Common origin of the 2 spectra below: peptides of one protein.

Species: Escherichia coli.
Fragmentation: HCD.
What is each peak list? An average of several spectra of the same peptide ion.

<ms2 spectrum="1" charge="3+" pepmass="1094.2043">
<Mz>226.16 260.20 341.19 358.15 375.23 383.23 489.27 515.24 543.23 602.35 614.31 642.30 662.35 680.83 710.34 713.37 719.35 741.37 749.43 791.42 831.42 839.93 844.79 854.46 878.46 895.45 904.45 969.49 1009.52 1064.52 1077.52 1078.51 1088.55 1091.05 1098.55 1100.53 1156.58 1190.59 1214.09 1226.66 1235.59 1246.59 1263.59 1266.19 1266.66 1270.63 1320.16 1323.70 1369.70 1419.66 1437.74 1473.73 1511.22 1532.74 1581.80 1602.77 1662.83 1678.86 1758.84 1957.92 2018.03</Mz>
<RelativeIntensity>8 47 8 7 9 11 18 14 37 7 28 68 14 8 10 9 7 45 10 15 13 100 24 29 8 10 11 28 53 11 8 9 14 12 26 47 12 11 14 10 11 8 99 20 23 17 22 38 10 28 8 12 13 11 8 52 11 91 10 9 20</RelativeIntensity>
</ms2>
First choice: GQYGHVVIDMYPLEPGSNPKGYEFINDIK [0.99]
Annotated peaks: 839.93 y15^2+, 1263.59 b11, 1678.86 y15, 642.30 b6, 1009.52 y18^2+, 1602.77 b14, 1100.53 b10, 260.20 y2, 741.37 b7, 1323.70 y11, 543.23 b5, 854.46 b8, 969.49 b9, 614.31 a6, 1098.55 y9, 1320.16 y23^2+, 2018.03 y18, 489.27 y4, 1270.63 y22^2+, 515.24 a5, 1214.09 y21^2+, 1088.55 precursor-17^3+, 662.35 y11^2+, 1511.22 b27^2+, 831.42 y15-17^2+, 1091.05 y19^2+, 1473.73 b13, 1156.58 y20^2+, 1235.59 a11, 904.45 y16^2+, 1369.70 y24^2+, 895.45 y16-18^2+, 1226.66 y10, 749.43 y6, 1957.92 b18, 375.23 y3, 713.37 a7, 226.16 internal PK, 1437.74 y12, 878.46 y7, 1581.80 y14, 680.83 b12^2+, 358.15 internal YGH, 602.35 y5

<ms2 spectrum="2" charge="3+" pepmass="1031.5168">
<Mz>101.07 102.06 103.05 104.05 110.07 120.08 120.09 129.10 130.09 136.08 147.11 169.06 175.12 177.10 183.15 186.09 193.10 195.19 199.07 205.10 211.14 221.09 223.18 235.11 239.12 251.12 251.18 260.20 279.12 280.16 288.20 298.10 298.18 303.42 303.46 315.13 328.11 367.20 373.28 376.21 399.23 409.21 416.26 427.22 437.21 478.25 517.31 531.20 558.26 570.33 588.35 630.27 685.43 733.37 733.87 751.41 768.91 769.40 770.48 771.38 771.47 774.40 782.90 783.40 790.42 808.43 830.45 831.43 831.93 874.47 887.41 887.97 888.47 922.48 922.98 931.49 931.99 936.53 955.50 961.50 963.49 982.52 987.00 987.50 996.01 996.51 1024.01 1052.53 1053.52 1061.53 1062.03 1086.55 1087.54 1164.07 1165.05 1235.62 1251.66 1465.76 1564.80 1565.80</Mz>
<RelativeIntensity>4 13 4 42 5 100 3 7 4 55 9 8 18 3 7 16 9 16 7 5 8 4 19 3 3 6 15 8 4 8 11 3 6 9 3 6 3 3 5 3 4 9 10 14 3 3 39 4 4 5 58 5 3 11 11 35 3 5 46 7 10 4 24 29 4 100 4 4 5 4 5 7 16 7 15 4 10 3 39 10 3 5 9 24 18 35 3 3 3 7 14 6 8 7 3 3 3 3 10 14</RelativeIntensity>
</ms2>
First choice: GQESEVTGVKIHAEVPLSEM[+15.9949]FGYATQLR [0.99]
Annotated peaks: 808.43 y7, 120.08 immonium F, 588.35 y5, 136.08 immonium Y, 104.05 immonium M, 517.31 y4, 955.50 y8, 996.51 b19^2+ iso1, 751.41 y6, 783.40 b15^2+ iso1, 782.90 b15^2+, 987.50 b19-17^2+, 996.01 b19^2+, 175.12 y1, 186.09 b2, 922.98 b18-18^2+ iso1, 427.22 internal PLSE, 1565.80 b15 iso1, 102.06 immonium E, 733.87 b14^2+ iso1, 733.37 b14^2+, 288.20 y2, 1564.80 b15, 416.26 y3, 987.00 b19-18^2+, 193.10 internal GY-28, 169.06 b2-17, 211.14 internal PL, 280.16 internal PLS-18, 922.48 b18-18^2+, 183.15 internal PL-28, 887.97 b17^2+, 315.13 b3, 298.18 internal PLS, 831.93 b16^2+ iso1, 630.27 b6, 205.10 internal FG, 110.07 immonium H, 887.41 b9, 570.33 y5-18, 531.20 b5, 831.43 b16^2+, 101.07 immonium Q, 790.42 y7-18, 931.49 b18^2+, 774.40 b15-17^2+, 221.09 internal GY, 177.10 internal FG-28, 235.11 internal YA, 478.25 y8^2+, 298.10 b3-17, 437.21 internal HAEV, 376.21 y6^2+, 367.20 y6-18^2+

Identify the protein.
Elongation factor G (fusA, P0A6M8).

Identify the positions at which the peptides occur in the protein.
GQYGHVVIDMYPLEPGSNPKGYEFINDIK (513-541), GQESEVTGVKIHAEVPLSEMFGYATQLR (644-671).

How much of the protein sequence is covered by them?
In residues: 57 of 704, or 8%.